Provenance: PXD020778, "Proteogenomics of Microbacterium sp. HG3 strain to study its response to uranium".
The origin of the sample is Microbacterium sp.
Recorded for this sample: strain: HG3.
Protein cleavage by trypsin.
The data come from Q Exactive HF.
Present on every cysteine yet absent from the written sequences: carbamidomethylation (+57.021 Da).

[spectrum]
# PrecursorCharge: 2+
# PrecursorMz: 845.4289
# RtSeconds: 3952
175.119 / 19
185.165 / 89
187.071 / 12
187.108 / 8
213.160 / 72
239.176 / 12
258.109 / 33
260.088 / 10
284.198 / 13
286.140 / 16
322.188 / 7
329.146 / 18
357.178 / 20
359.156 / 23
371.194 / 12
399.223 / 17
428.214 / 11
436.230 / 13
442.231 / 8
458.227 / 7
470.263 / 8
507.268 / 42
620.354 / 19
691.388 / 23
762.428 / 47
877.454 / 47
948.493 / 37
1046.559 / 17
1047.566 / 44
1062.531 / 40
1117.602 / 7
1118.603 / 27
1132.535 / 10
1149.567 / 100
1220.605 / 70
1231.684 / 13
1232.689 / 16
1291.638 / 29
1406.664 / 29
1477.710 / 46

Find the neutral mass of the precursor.
Taking the proton mass 1.00728 off the m/z and then multiplying by 2 gives 1688.843 Da.

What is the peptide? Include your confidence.
IVADAASNADAAIANFR
Certainty: near certain

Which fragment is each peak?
[(1149.567, "y11+"), (185.165, "a2+"), (213.160, "b2+"), (1220.605, "y12+"), (762.428, "y7+"), (877.454, "y8+"), (1477.710, "y15+"), (507.268, "y4+"), (1062.531, "y10+"), (948.493, "y9+"), (258.109, "internal-ADA"), (1291.638, "y13+"), (1406.664, "y14+"), (691.388, "y6+"), (357.178, "internal-VADA"), (620.354, "y5+"), (175.119, "y1+"), (329.146, "internal-ADAA"), (399.223, "b4+"), (286.140, "internal-VAD"), (284.198, "b3+"), (436.230, "y3+"), (371.194, "internal-DAAI"), (187.071, "internal-AD"), (1132.535, "y11-NH3+"), (470.263, "b5+"), (322.188, "y2+")]
Probably mixed in: VSGDVIAPYQQEIIR (2+, m/z 844.46): b2+ 187.108, b4+ 359.156, b5+ 458.227, y8+ 1046.559, y9+ 1117.602